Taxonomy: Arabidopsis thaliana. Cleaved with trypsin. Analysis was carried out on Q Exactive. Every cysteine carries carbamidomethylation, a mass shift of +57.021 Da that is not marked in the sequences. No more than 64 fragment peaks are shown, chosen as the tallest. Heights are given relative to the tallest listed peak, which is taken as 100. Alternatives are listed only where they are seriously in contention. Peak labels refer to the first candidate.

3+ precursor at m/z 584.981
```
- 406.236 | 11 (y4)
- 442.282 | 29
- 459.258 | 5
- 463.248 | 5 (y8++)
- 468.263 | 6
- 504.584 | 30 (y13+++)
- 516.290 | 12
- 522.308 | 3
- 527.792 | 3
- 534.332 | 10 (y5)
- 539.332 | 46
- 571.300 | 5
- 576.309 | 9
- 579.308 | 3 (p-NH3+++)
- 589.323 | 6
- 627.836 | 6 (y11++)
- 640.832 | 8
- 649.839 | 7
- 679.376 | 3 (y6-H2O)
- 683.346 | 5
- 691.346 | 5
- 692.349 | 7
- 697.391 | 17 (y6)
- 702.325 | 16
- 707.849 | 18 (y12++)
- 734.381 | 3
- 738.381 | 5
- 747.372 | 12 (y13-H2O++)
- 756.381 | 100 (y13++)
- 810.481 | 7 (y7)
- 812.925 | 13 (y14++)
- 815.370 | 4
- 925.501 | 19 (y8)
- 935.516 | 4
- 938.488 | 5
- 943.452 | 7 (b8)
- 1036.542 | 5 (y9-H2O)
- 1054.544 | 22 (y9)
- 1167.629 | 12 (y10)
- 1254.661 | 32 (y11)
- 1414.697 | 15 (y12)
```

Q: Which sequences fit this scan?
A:
1. KLPCSLEDLYKGTTK [high, 99%]